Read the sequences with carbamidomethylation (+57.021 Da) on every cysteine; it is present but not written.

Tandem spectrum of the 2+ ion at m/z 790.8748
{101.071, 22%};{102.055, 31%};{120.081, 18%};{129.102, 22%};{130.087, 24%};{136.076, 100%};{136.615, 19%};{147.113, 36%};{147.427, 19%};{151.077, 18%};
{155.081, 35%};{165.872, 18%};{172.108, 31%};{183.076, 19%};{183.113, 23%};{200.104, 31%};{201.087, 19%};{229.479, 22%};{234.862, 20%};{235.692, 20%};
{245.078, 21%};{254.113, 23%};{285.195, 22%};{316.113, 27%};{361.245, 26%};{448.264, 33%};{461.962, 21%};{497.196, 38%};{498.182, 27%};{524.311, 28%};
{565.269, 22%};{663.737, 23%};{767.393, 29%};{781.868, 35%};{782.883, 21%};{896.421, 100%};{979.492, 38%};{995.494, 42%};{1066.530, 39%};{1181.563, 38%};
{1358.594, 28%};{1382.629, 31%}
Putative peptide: QAAEDAVEDQYTLK
Conf.: very strong
Also possible: n/a
Modified residues: none | Formula: C67H105N17O27 | Intensity explained: 64% | Bonds covered: 9 of 13 | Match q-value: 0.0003 | Order taken from the database: Q1-A2, A3-E4, D9-Q10, T12-L13
Fragment assignments: a(1) (101.071), imm. E (102.055), y(1)-H2O (129.102), y(1)-NH3 (130.087), imm. Y (136.076), y(1) (147.113), a(2) (172.108), b(2)-NH3 (183.076), b(2) (200.104), internal AE (201.087), internal ED (245.078), b(3)-NH3 (254.113), internal AED (316.113), y(3) (361.245), b(5)-H2O (497.196), b(5)-NH3 (498.182), y(4) (524.311), y(6) (767.393), p-H2O^2 (781.868), y(7) (896.421), y(8) (995.494), y(9) (1066.530), y(10) (1181.563)

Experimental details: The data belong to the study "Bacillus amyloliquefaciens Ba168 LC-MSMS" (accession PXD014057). This sample is of Bacillus amyloliquefaciens origin. Conditions of this sample: strain: Ba168 (CGMCC 6462); material: culture supernatant proteins; medium: inorganic nitrogen medium (glucose, ammonium sulfate); time: 72 h; extract: ammonium sulfate precipitate, tryptic digest. Enzyme: trypsin. Instrument | Q Exactive.